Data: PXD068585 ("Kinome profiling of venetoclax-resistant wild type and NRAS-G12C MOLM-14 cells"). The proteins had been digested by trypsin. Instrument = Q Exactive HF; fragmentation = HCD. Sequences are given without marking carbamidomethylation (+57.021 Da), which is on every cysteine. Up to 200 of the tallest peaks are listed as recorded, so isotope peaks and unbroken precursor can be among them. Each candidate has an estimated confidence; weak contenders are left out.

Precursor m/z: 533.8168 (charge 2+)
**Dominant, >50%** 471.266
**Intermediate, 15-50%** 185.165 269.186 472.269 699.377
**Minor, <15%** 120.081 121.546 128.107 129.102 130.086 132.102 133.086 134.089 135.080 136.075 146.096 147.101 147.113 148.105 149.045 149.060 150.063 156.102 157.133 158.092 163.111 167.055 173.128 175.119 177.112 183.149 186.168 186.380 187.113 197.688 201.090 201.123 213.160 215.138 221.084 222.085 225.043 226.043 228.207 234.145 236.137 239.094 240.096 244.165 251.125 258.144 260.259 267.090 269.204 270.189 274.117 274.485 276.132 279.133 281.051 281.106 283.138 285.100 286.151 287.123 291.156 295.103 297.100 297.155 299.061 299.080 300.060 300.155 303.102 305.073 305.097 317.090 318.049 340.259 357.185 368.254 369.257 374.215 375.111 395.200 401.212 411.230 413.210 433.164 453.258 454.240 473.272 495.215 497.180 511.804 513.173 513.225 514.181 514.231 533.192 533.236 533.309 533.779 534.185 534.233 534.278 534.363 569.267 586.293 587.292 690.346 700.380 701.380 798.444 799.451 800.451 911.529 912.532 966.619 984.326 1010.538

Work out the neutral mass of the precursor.
Neutral mass: 1065.619 Da; formula: (m/z − 1.00728) × 2.

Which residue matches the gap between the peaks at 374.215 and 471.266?
That is a gap of 97.051, so it matches proline (P) (residue mass 97.053).

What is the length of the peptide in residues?
Peptide length = 9 residues.

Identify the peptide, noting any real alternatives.
(+42.01)-LLVLDPAQR
How sure: 85%

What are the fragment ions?
128.107 -> a1, 156.102 -> b1, 158.092 -> y1-NH3, 175.119 -> y1, 185.165 -> int. LV-CO, 186.168 -> int. LV-CO 13C, 213.160 -> int. LV, 236.137 -> y4^2, 269.186 -> b2, 270.189 -> b2 13C, 286.151 -> y2-NH3, 297.155 -> int. PAQ, 340.259 -> a3, 357.185 -> y3-NH3, 368.254 -> b3, 369.257 -> b3 13C, 374.215 -> y3, 453.258 -> y4-H2O, 454.240 -> y4-NH3, 471.266 -> y4, 472.269 -> y4 13C, 473.272 -> y4 13C2, 569.267 -> y5-NH3, 586.293 -> y5, 587.292 -> y5 13C, 699.377 -> y6, 700.380 -> y6 13C, 701.380 -> y6 13C2, 798.444 -> y7, 799.451 -> y7 13C, 800.451 -> y7 13C2, 911.529 -> y8, 912.532 -> y8 13C

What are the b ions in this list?
b1, b2 and b3.

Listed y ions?
y1, y3, y4, y5, y6, y7 and y8.

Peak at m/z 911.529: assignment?
The peak at m/z 911.529 belongs to y8, i.e. the last 8 residues (LVLDPAQR), charge 1+.

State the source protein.
Cyclin-dependent kinase 9 (CDK9, P50750), residues 295 to 303.